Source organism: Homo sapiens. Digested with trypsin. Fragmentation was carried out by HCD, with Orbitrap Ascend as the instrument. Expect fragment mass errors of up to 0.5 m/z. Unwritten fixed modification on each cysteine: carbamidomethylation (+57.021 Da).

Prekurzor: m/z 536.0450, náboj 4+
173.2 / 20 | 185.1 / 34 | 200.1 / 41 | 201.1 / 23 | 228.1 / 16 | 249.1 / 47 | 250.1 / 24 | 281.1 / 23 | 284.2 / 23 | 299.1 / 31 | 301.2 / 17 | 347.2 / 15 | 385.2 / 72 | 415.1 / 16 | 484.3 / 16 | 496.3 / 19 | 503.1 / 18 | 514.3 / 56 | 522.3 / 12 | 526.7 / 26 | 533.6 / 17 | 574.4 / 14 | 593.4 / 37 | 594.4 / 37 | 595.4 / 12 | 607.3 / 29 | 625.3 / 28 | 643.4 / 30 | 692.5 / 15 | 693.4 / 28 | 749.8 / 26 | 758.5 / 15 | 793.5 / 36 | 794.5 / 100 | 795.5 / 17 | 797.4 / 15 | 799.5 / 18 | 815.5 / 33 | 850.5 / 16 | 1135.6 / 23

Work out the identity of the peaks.
y3 385.2
y4 514.3
a2 200.1
y15 3+ or y10-H2O 2+ 593.4
y1 185.1
y7 815.5
y5 643.4
b10 2+ 607.3
b6-NH3 693.4
y5-H2O 625.3
b13 2+ 749.8
y2 284.2
y4-H2O 496.3
b9 2+ 533.6
b2 228.1
y7-H2O 797.4
y6 758.5
b6-H2O or b12 2+ 692.5
b3-NH3 347.2
b5 574.4

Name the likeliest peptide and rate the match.
NLK(+8)PIK(+8)PMQFLGDEETVR(+10), probability 0.99